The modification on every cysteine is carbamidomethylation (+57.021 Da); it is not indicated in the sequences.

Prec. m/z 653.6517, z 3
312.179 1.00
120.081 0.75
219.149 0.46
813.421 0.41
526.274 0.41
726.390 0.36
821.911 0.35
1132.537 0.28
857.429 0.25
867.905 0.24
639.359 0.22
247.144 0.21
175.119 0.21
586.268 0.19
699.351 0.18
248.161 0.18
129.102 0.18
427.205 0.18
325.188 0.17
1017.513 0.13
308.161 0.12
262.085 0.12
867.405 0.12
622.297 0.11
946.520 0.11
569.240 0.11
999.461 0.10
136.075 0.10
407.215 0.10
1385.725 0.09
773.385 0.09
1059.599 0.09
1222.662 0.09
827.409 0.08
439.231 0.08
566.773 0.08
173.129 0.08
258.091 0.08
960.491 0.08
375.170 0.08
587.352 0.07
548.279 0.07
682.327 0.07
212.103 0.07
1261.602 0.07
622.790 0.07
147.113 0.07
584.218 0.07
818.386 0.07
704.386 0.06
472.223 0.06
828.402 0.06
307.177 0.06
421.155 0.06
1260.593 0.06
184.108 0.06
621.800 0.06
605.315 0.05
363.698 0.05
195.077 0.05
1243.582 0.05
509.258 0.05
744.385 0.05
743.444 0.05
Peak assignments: 175.119 (y1), 312.179 (y2), 427.205 (y3), 526.274 (y4), 639.359 (y5), 726.390 (y6), 363.698 (y6(2+)), 813.421 (y7), 407.215 (y7(2+)), 960.491 (y8), 1017.513 (y9), 509.258 (y9(2+)), 1132.537 (y10), 566.773 (y10(2+)), 1260.593 (y11), 212.103 (b2), 325.188 (b3), 439.231 (b4), 586.268 (b5), 699.351 (b6), 827.409 (b7), 999.461 (b9), 1243.582 (y11-17), 621.800 (y11-18(2+)), 195.077 (b2-17), 307.177 (b3-18), 308.161 (b3-17), 569.240 (b5-17), 682.327 (b6-17), 184.108 (a2), 262.085 (NM[Oxidation] internal), 375.170 (LNM[Oxidation] internal), 472.223 (PLNM[Oxidation] internal), 120.081 (immonium F), 1261.602 (y11 iso1)
First choice: NPLNM[Oxidation]IQN[Deamidated]GFSSIVDHR, 99%
PTMs: oxidation on M5 and deamidation on N8; Molecular formula: C83H131N25O28S; Precursor mass error: +0.8 ppm; Backbone bonds with an ion: 15 of 16; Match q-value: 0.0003; Precursor neutral mass: 1957.933 Da

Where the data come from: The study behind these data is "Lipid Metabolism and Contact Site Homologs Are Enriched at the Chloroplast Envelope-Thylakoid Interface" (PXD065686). The sample was taken from Lathyrus oleraceus. Conditions of this sample: material: chloroplast membrane fraction; extract: sucrose gradient membrane fraction, in-gel tryptic digest. The enzyme used for digestion was trypsin. Instrument used: Orbitrap Eclipse.